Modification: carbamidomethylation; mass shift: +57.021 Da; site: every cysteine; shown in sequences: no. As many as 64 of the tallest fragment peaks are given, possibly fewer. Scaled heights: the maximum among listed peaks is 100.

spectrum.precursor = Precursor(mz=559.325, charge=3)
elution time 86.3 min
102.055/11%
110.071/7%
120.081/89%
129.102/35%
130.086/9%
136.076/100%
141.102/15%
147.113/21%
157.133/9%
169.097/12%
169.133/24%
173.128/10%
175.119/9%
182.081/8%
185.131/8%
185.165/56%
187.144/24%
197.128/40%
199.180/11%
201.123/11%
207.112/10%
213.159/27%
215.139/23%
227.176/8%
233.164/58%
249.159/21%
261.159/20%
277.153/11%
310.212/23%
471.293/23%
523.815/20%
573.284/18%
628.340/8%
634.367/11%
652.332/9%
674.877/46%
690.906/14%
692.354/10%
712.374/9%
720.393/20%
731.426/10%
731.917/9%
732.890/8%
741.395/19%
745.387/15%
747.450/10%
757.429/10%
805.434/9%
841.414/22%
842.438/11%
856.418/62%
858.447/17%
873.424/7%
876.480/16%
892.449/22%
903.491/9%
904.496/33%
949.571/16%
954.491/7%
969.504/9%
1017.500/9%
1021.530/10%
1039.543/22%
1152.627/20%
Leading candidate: LTLPVLYALNSTKDK
Conf.: 99%
Molecular formula: C77H130N18O23
Calculated monoisotopic mass: 1674.9556 Da
Share of listed intensity explained: 33%
Neutral mass: 1674.953 Da
Peak labels:
m/z 147.113: y1
m/z 692.354: y6
m/z 805.434: y7
m/z 876.480: y8
m/z 1039.543: y9
m/z 1152.627: y10
m/z 674.877: y12++
m/z 731.426: y13++
m/z 215.139: b2
m/z 129.102: y1-H2O
m/z 130.086: y1-NH3
m/z 1021.530: y9-H2O
m/z 197.128: b2-H2O
m/z 310.212: b3-H2O
m/z 187.144: a2
m/z 136.076: Y immonium

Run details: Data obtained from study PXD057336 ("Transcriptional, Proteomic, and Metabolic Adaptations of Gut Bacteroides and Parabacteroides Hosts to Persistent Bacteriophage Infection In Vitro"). The digestion used trypsin. For these measurements the instrument was Orbitrap Exploris 480 and fragmentation was done by HCD.